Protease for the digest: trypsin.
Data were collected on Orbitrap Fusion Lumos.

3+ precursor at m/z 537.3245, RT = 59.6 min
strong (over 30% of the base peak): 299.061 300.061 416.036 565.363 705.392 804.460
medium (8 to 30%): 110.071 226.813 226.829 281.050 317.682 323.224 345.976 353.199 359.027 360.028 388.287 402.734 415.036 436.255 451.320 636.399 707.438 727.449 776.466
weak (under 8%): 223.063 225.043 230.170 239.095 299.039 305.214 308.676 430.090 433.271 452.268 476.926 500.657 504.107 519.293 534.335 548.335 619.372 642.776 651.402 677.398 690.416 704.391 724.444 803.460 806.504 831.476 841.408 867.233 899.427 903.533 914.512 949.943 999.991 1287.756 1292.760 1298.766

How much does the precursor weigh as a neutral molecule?
The m/z less the proton mass (1.00728), all multiplied by 3, is 1608.952 Da.

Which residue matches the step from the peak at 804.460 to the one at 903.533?
The spacing comes out at 99.073. That corresponds to valine (V), residue mass 99.068.

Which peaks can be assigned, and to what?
{"tag ion": 305.214, "b1": 436.255, "y1": 451.320, "b2-H2O": 519.293, "y2-NH3": 548.335, "y2": 565.363, "y3-NH3": 619.372, "y3": 636.399, "a4": 677.398, "y4-NH3": 690.416, "b4": 705.392, "y4": 707.438, "a5": 776.466, "b5": 804.460, "y5": 806.504, "b6": 903.533}

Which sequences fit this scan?
[TMTpro]-MTPAVVAANK[TMTpro]
Est. probability: 99%

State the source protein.
Electron transfer flavoprotein subunit beta (etfB, Q6MRQ2), residues 171 to 180.